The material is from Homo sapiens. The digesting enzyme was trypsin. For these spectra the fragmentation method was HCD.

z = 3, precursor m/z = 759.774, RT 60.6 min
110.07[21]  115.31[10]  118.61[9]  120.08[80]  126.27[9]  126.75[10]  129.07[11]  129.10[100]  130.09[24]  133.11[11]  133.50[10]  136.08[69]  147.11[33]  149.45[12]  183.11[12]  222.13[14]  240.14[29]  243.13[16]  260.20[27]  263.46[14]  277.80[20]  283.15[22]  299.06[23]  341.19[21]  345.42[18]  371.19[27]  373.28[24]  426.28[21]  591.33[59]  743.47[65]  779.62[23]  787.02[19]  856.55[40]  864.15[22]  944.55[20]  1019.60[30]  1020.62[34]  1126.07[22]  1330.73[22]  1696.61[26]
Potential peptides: {"[-17.0265]-QKTLHKKTFYYLEQLILK": 0.99}
Formula: C110H173N25O27
Observed mass: 2276.300 Da
Stretches of unproven order: Q1-K2, L4-H5, K6-Y10, E13-L15
Labelled peaks:
110.07[21] [imm. H]  115.31[10] [unassigned]  118.61[9] [unassigned]  120.08[80] [imm. F]  126.27[9] [unassigned]  126.75[10] [unassigned]  129.07[11] [unassigned]  129.10[100] [y1-H2O]  130.09[24] [y1-NH3]  133.11[11] [unassigned]  133.50[10] [unassigned]  136.08[69] [imm. Y]  147.11[33] [y1]  149.45[12] [unassigned]  183.11[12] [unassigned]  222.13[14] [b2-H2O]  240.14[29] [b2]  243.13[16] [internal-LE]  260.20[27] [y2]  263.46[14] [unassigned]  277.80[20] [unassigned]  283.15[22] [unassigned]  299.06[23] [unassigned]  341.19[21] [b3]  345.42[18] [unassigned]  371.19[27] [internal-LEQ]  373.28[24] [y3]  426.28[21] [unassigned]  591.33[59] [b5]  743.47[65] [y6]  779.62[23] [unassigned]  787.02[19] [unassigned]  856.55[40] [y7]  864.15[22] [unassigned]  944.55[20] [unassigned]  1019.60[30] [y8]  1020.62[34] [unassigned]  1126.07[22] [unassigned]  1330.73[22] [unassigned]  1696.61[26] [unassigned]